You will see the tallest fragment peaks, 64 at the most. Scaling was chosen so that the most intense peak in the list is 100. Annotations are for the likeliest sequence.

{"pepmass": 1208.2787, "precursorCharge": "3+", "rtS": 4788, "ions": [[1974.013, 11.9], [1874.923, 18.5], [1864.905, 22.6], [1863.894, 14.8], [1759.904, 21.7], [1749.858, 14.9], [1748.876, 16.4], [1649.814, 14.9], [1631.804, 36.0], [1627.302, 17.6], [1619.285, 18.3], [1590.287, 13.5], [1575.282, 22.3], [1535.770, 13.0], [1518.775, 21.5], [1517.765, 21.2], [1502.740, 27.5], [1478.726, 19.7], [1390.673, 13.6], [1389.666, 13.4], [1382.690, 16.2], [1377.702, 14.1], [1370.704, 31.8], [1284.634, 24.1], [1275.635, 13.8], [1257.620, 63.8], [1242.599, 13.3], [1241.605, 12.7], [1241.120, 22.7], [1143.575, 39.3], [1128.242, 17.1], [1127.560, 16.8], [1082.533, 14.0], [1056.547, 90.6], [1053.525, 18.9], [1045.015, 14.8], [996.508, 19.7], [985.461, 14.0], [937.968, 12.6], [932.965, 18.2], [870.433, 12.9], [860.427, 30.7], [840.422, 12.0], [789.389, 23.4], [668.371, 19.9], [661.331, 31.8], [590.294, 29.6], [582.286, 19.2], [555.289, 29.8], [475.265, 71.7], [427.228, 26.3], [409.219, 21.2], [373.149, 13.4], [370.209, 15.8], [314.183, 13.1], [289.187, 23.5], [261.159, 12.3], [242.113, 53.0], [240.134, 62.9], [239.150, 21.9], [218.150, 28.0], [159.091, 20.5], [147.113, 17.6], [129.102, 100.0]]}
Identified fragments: 147.113 [y1] | 218.150 [y2] | 289.187 [y3] | 475.265 [y4] | 590.294 [y5] | 661.331 [y6] | 789.389 [y7] | 860.427 [y8] | 1056.547 [y10] | 1143.575 [y11] | 1257.620 [y12] | 1370.704 [y13] | 1517.765 [y14] | 1631.804 [y15] | 1759.904 [y16] | 1874.923 [y17] | 937.968 [y17++] | 1974.013 [y18] | 1627.302 [y29++] | 242.113 [b2] | 370.209 [b3] | 427.228 [b4] | 555.289 [b5] | 668.371 [b6] | 870.433 [b8] | 985.461 [b9] | 1242.599 [b11] | 1389.666 [b12] | 1502.740 [b13] | 1649.814 [b14] | 1748.876 [b15] | 1863.894 [b16] | 996.508 [b17++] | 1053.525 [b18++] | 129.102 [y1-H2O] | 1590.287 [y28-NH3++] | 409.219 [b4-H2O] | 1045.015 [b18-NH3++] | 1275.635 [b22-NH3++] | 261.159 [internal FL] | 314.183 [internal QKG] | 373.149 [internal ADW] | 582.286 [internal PVAQAD] | 159.091 [Imm-W] | 1390.673 [b12 iso1] | 1518.775 [y14 iso1] | 1864.905 [b16 iso1]
Hits:
1. [Acetyl]-AQKGQLSDDEKFLFVDKNFINSPVAQADWAAK: very high
Precursor error: +1.1 ppm; Explained intensity: 78%; Protein match: Myosin-11 (MYH11, P35749); Location: 2-33; Organism: Homo sapiens; Residues whose order the peaks leave open: A1-Q2, S7-D8, E10-K11, P23-V24

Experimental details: Organism(s): Homo sapiens. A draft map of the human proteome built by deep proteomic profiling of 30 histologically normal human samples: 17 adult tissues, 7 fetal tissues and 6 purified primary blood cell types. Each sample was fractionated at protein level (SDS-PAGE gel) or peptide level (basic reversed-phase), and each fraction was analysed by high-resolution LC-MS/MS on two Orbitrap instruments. Recorded for this sample: clinical group: histologically normal; time: fetal; material: gut; extract: basic reversed-phase peptide fractionation; method: basic reversed-phase fractionation, LTQ Orbitrap Elite; fraction: 15. Cleaved with trypsin. Peptide fragmentation: HCD.